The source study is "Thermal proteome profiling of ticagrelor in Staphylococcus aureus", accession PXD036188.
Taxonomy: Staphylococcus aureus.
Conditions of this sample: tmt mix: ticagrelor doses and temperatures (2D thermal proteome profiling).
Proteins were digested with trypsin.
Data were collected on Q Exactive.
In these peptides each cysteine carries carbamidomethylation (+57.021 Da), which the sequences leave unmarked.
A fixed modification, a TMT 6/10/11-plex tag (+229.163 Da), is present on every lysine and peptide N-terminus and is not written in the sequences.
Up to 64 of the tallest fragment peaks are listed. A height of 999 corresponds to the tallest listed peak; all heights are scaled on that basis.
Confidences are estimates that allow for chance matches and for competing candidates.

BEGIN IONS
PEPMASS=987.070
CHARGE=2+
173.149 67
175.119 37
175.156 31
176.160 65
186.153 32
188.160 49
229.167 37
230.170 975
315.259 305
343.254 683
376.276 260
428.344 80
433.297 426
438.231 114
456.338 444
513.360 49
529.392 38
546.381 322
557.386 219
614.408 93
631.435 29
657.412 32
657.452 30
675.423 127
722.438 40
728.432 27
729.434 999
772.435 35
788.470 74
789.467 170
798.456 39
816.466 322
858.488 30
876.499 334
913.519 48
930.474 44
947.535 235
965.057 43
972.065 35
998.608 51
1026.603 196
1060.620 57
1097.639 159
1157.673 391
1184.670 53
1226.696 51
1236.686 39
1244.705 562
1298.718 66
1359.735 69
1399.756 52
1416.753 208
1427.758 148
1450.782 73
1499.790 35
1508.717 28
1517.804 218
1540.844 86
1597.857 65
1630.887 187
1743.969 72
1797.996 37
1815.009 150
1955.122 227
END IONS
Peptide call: LLTGDSPLASNELGK (prob. 99%)
Theoretical neutral mass: 1972.1247 Da; Intensity explained: 87%; Bond coverage: 14 of 14; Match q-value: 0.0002; Taxon: Staphylococcus aureus; Observed mass: 1972.125 Da
Matched peaks: intact tag (230.170); a1 (315.259); b1 (343.254); y1 (376.276); a2 (428.344); y2 (433.297); b2 (456.338); a3 (529.392); y3 (546.381); b3 (557.386); b4 (614.408); y4-18 (657.412); y4 (675.423); b5 (729.434); y5-17 (772.435); a6 (788.470); y5 (789.467); b6-18 (798.456); b6 (816.466); y6-18 (858.488); y6 (876.499); b7 (913.519); y7 (947.535); a8 (998.608); b8 (1026.603); y8 (1060.620); b9 (1097.639); y9 (1157.673); b10 (1184.670); y10-18 (1226.696); y10 (1244.705); b11 (1298.718); y11 (1359.735); a12 (1399.756); y12 (1416.753); b12 (1427.758); y13-18 (1499.790); y13 (1517.804); b13 (1540.844); b14 (1597.857); y14 (1630.887)